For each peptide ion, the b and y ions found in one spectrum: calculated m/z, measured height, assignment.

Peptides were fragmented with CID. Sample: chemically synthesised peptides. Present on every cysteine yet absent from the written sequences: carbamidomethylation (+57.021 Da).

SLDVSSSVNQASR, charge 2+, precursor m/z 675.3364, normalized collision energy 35
201.123 4 b2
262.151 15 y2
316.150 30 b3
333.188 14 y3
415.219 24 b4
461.247 16 y4
468.231 2 y9 2+
502.251 21 b5
517.765 2 y10 2+
575.290 100 y5
589.283 10 b6
631.820 2 y12 2+
761.390 38 y7
775.383 19 b8
848.422 51 y8
889.426 8 b9
935.454 95 y9
1017.485 18 b10
1034.522 12 y10
1088.522 15 b11
1149.549 12 y11
1175.554 6 b12

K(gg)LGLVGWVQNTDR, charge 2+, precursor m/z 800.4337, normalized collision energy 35
356.229 25 b2
391.194 3 y3
413.251 6 b3
488.236 2 y8 2+
505.237 11 y4
526.335 23 b4
537.770 5 y9 2+
625.403 55 b5
633.295 23 y5
679.365 2 y12 2+
682.425 9 b6
713.378 1 b12 2+
732.363 33 y6
868.504 18 b7
918.443 15 y7
967.572 21 b8
975.464 100 y8
1074.533 56 y9
1095.631 9 b9
1187.617 8 y10
1209.674 5 b10
1244.638 53 y11
1310.722 3 b11
1357.722 3 y12
1425.749 4 b12

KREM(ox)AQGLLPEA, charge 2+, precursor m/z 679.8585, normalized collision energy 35
316.150 45 y3
429.234 9 y4
465.745 2 b8 2+
522.287 11 b9 2+
570.813 5 b10 2+
599.340 2 y6
632.318 1 b5
635.335 24 b11 2+
727.398 1 y7
760.377 5 b6
930.483 14 b8
1043.567 100 b9
1230.615 2 y11

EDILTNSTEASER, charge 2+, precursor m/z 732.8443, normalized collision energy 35
245.077 9 b2
304.162 17 y2
346.664 2 y6 2+
358.161 8 b3
390.180 10 y7 2+
391.194 97 y3
447.202 5 y8 2+
462.231 91 y4
471.245 7 b4
497.725 5 y9 2+
554.267 7 y10 2+
572.293 4 b5
591.273 88 y5
610.810 12 y11 2+
668.323 7 y12 2+
686.336 13 b6
692.321 100 y6
773.368 26 b7
779.353 3 y7
874.415 18 b8
893.396 5 y8
1003.458 68 b9
1074.495 34 b10
1161.527 11 b11
1220.612 3 y11
1290.570 13 b12
1335.639 1 y12

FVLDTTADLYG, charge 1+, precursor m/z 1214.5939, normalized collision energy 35
467.214 1 y4
639.298 2 y6
677.350 3 b6
740.346 2 y7
748.388 7 b7
855.373 2 y8
863.415 18 b8
968.457 5 y9
976.499 61 b9
1139.562 100 b10

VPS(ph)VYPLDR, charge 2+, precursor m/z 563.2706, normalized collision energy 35
175.119 8 y1
197.128 4 b2
290.146 2 y2
332.177 10 y5 2+
364.127 4 b3
403.230 1 y3
463.195 2 b4
465.210 26 y7 2+
500.283 47 y4
513.736 100 y8 2+
626.259 9 b5
663.346 25 y5
723.311 3 b6
762.414 7 y6
836.395 1 b7
929.413 8 y7
951.422 7 b8

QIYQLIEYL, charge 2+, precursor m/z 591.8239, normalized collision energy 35
242.150 1 b2
295.165 26 y2
405.213 3 b3
424.208 51 y3
533.272 6 b4
537.292 6 y4
646.356 10 b5
650.376 3 y5
759.440 100 b6
778.435 4 y6
888.483 60 b7
1051.546 22 b8